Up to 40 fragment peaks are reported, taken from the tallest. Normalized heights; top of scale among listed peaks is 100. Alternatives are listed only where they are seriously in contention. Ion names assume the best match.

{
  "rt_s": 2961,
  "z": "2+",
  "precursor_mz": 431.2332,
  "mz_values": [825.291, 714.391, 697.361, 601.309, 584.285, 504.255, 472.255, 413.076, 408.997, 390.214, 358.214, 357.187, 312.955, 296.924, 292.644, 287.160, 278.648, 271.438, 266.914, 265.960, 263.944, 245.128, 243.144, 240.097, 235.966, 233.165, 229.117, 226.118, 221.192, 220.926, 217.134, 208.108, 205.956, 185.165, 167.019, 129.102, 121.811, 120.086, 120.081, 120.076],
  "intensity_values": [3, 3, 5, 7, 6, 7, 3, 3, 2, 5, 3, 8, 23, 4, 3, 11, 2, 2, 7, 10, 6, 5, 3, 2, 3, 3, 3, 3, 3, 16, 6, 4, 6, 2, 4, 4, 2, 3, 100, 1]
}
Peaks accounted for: no ion series assigned
Shortlist: unassigned

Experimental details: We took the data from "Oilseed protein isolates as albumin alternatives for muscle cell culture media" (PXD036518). Proteins were proteolysed with trypsin. Spectra were recorded on Orbitrap Exploris 480 using HCD fragmentation.